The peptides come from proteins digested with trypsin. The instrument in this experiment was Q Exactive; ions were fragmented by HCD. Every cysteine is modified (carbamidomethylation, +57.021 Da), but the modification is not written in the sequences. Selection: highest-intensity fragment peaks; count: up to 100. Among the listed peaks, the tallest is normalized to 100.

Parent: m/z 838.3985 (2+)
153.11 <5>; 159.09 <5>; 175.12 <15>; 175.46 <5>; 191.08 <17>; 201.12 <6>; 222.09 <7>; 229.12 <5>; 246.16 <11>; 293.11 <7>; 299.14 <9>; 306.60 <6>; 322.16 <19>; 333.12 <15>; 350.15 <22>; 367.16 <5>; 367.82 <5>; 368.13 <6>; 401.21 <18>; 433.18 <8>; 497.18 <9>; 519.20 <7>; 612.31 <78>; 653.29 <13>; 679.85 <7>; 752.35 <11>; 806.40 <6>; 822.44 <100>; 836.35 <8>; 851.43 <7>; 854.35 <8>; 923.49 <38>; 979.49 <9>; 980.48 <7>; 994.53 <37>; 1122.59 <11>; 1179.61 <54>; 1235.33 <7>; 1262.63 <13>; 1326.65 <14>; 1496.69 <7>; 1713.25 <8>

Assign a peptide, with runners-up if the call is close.
YWM(ox)GQATPIPNPER
Posterior probability: 99%

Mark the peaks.
159.09 [immonium W]; 175.12 [y(1)]; 322.16 [a(2)]; 333.12 [int. M(ox)GQ]; 350.15 [b(2)]; 401.21 [y(3)]; 433.18 [b(3)-64]; 497.18 [b(3)]; 519.20 [int. WM(ox)GQ]; 612.31 [y(5)]; 806.40 [prec-64^2]; 822.44 [y(7)]; 854.35 [b(7)]; 923.49 [y(8)]; 994.53 [y(9)]; 1122.59 [y(10)]; 1179.61 [y(11)]; 1326.65 [y(12)]

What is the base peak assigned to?
For m/z 822.44, the assignment is y(7): the last 7 residues (PIPNPER), charge 1+.

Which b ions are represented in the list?
b2, b3 and b7.